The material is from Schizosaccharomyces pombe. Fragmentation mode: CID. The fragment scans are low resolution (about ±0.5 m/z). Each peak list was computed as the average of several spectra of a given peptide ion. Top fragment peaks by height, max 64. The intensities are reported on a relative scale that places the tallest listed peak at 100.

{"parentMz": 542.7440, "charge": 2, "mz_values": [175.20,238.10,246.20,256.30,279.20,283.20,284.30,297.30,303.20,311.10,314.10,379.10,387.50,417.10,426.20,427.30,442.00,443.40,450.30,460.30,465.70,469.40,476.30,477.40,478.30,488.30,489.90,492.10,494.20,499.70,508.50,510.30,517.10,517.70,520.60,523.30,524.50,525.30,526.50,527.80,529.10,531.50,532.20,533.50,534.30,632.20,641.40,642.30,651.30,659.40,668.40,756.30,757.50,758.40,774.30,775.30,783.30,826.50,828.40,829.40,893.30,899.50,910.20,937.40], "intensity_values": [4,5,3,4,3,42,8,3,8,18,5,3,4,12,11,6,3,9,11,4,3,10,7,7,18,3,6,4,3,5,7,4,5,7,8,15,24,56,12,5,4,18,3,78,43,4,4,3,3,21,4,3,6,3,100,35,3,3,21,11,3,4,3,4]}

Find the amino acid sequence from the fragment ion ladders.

The neutral mass of the precursor (m/z 542.7440, 2+) is 1083.473 Da.

y ions in order from the C-terminus, measured from water plus a proton (19.018):
y1 175.20: +156.18 = R
y2 303.20: +128.00 = K/Q
y3 417.10: +113.90 = N
y4 531.50: +114.40 = N
y5 659.40: +127.90 = K/Q
y6 774.30: +114.90 = D
y7 937.40: +163.10 = Y
Going from the last y ion to the whole peptide (MH+): 147.08 = F

From a start of one proton (1.007), the b ions read from the N-terminal end:
b2 311.10: +310.09 = a gap that could be F + Y, or M(+15.99) + Y
b3 426.20: +115.10 = D
b5 668.40: +242.20 = a gap that could be E + L/I, or K/Q + N
MH+ less water exceeds the last b ion by 398.07, corresponding to a gap (residues unknown)

Matched to FYDQNNQR, 1083.473 Da calc. Caveat: nothing in these steps tells K from Q.

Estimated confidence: 99%
Assigned peaks:
175.20: y1+
303.20: y2+
417.10: y3+
531.50: y4+
659.40: y5+
774.30: y6+
937.40: y7+
469.40: y7++
311.10: b2+
426.20: b3+
668.40: b5+
756.30: y6-H2O+
651.30: b5-NH3+
893.30: b7-NH3+
283.20: a2+
533.50: p-H2O++
775.30: y6+ iso1